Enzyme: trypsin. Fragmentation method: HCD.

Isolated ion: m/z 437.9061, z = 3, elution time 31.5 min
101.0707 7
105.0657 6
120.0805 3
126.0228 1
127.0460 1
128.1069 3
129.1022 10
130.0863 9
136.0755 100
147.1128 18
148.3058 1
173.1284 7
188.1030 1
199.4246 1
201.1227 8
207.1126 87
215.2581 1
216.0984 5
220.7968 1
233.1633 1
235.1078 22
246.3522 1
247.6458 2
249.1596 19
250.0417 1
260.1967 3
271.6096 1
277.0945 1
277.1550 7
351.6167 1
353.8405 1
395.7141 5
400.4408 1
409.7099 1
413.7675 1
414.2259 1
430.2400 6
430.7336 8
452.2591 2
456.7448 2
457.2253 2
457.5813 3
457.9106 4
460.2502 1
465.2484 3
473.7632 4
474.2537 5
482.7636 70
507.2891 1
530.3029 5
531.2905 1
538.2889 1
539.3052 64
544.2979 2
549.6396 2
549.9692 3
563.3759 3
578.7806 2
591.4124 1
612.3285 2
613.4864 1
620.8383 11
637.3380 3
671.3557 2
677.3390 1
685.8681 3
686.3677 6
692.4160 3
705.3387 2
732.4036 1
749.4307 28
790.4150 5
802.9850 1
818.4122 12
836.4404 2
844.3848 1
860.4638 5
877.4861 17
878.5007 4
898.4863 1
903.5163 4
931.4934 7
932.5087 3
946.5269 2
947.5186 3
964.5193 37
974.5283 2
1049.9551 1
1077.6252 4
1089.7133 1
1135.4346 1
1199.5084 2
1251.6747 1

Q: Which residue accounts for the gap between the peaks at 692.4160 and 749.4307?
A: For a gap of 57.0147, the match is glycine (G), with residue mass 57.0215.

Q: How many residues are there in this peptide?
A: Length: 11 residues.

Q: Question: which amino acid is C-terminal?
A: It is lysine (K).

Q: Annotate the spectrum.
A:
m/z 147.1128: y(1)
m/z 260.1967: y(2)
m/z 692.4160: y(5)
m/z 749.4307: y(6)
m/z 877.4861: y(7)
m/z 964.5193: y(8)
m/z 482.7636: y(8)²⁺
m/z 539.3052: y(9)²⁺
m/z 620.8383: y(10)²⁺
m/z 414.2259: y(10)³⁺
m/z 235.1078: b(2)
m/z 129.1022: y(1)-H2O
m/z 130.0863: y(1)-NH3
m/z 732.4036: y(6)-NH3
m/z 860.4638: y(7)-NH3
m/z 430.2400: y(7)-H2O²⁺
m/z 430.7336: y(7)-NH3²⁺
m/z 473.7632: y(8)-H2O²⁺
m/z 474.2537: y(8)-NH3²⁺
m/z 530.3029: y(9)-H2O²⁺
m/z 612.3285: y(10)-NH3²⁺
m/z 207.1126: a(2)
m/z 173.1284: LS-CO internal
m/z 188.1030: SQ-CO internal
m/z 201.1227: LS internal
m/z 216.0984: SQ internal
m/z 249.1596: YL-CO internal
m/z 277.1550: YL internal
m/z 101.0707: imm. Q
m/z 120.0805: imm. F
m/z 136.0755: imm. Y

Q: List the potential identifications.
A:
1. AYLSQGERFIK (confidence 99%)